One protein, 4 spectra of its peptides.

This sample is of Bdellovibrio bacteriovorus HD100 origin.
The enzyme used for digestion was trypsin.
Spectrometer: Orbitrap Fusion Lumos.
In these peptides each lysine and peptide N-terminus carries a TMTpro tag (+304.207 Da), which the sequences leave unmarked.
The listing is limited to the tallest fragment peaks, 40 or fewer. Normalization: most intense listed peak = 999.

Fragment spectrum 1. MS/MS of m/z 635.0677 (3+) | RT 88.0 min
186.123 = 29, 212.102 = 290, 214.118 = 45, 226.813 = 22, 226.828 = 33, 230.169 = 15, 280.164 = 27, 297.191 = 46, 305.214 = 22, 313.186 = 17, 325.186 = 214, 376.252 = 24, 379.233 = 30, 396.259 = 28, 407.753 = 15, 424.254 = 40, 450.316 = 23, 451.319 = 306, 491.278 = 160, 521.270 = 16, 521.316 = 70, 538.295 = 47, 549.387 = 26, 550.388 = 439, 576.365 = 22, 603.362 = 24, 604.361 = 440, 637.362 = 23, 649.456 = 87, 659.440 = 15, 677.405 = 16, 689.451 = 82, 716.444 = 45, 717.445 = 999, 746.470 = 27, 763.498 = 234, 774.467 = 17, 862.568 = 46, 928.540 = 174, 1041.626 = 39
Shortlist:
1) ADLIPNLVNVVK, probability 99%
Explained peaks: 186.12: int VN-CO, 212.10: int PN, 214.12: int VN, 305.21: cleaved tag, 313.19: int VNV, 325.19: int IPN, 376.25: b1, 424.25: int PNLV, 451.32: y1, 491.28: b2, 538.30: int PNLVN, 550.39: y2, 576.37: a3, 604.36: b3, 637.36: int PNLVNV, 649.46: y3, 689.45: a4, 717.45: b4, 746.47: y4-NH3, 763.50: y4, 862.57: y5, 928.54: b6, 1041.63: b7

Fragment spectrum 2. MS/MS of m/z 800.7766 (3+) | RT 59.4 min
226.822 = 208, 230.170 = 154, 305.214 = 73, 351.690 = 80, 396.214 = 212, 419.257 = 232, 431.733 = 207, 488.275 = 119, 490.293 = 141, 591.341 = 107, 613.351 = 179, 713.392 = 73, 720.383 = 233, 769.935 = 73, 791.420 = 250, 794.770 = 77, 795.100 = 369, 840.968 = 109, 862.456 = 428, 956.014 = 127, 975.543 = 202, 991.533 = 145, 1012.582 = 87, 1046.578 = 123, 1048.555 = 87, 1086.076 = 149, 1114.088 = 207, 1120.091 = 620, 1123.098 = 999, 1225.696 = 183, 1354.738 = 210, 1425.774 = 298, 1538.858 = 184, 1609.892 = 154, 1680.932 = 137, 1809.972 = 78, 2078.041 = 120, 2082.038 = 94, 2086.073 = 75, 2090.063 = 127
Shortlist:
1) NATEAALAEVNNQYKR, probability 99%
Explained peaks: 305.21: cleaved tag, 419.26: b1, 490.29: b2, 591.34: b3, 613.35: y7^2, 713.39: y9^2, 720.38: b4, 769.94: y10^2, 791.42: b5, 794.77: precursor-H2O^3, 795.10: precursor-NH3^3, 840.97: y12^2, 862.46: b6, 956.01: y14^2, 975.54: b7, 991.53: y15^2, 1012.58: y5, 1046.58: b8, 1225.70: y7, 1354.74: y8, 1425.77: y9, 1538.86: y10, 1609.89: y11, 1680.93: y12, 1809.97: y13

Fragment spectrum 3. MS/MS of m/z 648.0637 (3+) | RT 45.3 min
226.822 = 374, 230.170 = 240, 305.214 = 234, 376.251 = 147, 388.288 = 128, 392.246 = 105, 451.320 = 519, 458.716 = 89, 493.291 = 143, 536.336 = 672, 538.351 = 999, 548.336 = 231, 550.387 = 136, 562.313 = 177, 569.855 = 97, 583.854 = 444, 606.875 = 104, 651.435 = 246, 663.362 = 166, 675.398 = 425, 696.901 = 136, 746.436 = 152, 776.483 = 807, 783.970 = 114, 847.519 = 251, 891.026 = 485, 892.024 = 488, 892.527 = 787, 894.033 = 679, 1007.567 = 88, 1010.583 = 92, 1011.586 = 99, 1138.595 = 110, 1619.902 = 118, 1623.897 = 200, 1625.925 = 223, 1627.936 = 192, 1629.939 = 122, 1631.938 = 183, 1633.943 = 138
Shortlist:
1) ASAEKAPEVK, probability 99%
Explained peaks: 305.21: cleaved tag, 376.25: b1, 451.32: y1, 548.34: b5^2, 550.39: y2, 583.85: b6^2, 663.36: b4, 696.90: b8^2, 746.44: b9^2, 776.48: y4, 783.97: y9^2, 847.52: y5

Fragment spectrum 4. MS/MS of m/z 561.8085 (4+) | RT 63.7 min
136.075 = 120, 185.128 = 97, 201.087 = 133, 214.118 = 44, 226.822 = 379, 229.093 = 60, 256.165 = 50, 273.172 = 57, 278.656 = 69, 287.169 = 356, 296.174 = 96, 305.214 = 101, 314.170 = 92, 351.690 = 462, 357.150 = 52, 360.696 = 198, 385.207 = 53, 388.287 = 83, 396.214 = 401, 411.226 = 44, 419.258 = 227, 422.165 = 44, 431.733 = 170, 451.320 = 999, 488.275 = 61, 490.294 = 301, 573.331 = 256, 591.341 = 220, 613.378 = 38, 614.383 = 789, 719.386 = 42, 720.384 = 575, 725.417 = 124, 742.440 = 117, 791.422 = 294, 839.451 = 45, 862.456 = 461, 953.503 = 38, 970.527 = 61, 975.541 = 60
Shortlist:
1) NATEAALAEVNNQYK, probability 99%
Explained peaks: 136.08: Y immonium, 185.13: int AL, 201.09: int EA, 214.12: int VN, 229.09: int NN, 256.17: int AAL, 305.21: cleaved tag, 314.17: int LAE, 357.15: int NNQ, 385.21: int EAAL, 419.26: b1, 451.32: y1, 490.29: b2, 573.33: b3-H2O, 591.34: b3, 614.38: y2, 720.38: b4, 725.42: y3-NH3, 742.44: y3, 791.42: b5, 839.45: y4-NH3, 862.46: b6, 953.50: y5-NH3, 970.53: y5, 975.54: b7

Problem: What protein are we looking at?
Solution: Probable lipoprotein (lemA, Q6MNN7).

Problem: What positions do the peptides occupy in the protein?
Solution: NATEAALAEVNNQYK (29-43), NATEAALAEVNNQYKR (29-44), ADLIPNLVNVVK (46-57), ASAEKAPEVK (186-195).

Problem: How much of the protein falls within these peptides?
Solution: 38/196 residues (19%).